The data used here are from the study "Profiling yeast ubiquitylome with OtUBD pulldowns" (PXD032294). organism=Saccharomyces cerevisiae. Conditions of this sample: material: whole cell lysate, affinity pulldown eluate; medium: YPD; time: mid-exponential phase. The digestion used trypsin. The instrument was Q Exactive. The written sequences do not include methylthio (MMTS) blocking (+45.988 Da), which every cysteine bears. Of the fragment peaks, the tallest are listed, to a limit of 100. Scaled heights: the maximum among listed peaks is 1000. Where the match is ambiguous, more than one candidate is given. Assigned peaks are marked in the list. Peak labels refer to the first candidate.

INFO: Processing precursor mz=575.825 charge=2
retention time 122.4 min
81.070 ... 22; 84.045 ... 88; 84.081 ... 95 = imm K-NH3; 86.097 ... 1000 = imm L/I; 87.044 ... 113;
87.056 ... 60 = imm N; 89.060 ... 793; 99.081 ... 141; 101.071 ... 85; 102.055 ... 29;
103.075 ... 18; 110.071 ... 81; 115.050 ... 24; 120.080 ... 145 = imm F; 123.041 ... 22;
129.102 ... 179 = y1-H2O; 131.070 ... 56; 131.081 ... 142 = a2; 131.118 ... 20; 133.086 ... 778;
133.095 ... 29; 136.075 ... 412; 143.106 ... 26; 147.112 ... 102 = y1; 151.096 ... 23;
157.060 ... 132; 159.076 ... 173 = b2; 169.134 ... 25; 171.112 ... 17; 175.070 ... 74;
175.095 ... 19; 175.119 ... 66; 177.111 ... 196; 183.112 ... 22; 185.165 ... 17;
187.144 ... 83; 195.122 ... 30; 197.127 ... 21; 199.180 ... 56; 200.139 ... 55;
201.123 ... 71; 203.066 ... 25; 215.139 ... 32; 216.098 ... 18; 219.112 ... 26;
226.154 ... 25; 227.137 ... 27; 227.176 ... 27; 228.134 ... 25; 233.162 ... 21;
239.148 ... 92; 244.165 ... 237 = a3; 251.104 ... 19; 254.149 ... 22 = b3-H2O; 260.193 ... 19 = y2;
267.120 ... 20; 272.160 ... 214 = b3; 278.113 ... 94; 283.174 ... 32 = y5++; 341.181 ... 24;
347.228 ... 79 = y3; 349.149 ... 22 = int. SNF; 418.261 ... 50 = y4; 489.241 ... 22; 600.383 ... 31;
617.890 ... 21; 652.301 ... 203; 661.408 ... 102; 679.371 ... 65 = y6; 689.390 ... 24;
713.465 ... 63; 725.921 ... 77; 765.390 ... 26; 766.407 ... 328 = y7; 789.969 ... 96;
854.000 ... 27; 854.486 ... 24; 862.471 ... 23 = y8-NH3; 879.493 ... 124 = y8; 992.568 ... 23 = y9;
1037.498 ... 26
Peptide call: SALLSNFASLK (confident, 99%)
Modified residues: none
Intensity explained: 39%
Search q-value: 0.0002
Species: Saccharomyces cerevisiae
Observed mass: 1149.635 Da
Order taken from the database: S1-A2